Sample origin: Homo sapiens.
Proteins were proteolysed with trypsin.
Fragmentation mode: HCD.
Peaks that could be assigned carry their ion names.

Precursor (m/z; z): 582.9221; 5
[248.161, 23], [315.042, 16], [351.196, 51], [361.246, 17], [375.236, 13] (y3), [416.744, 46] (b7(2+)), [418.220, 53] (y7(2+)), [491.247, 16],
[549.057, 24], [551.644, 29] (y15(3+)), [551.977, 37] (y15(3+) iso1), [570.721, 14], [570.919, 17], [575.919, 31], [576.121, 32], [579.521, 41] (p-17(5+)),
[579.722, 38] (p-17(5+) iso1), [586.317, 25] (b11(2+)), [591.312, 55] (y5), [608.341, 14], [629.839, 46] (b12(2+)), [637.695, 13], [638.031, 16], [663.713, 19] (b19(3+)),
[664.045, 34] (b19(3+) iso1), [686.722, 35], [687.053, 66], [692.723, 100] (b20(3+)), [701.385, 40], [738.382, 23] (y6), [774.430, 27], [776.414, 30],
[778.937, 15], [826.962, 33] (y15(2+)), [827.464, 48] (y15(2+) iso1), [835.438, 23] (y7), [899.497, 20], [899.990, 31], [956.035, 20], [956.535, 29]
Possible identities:
* RPLPRPDPQGGSPGLRPPISPFSETVR	90%
PTMs: none; Theoretical neutral mass: 2909.5624 Da; Error: +4.0 ppm; Backbone bonds with an ion: 8 of 26; Residues whose order the peaks leave open: R1-D7, P8-G11, P13-I19, S23-E24, T25-R27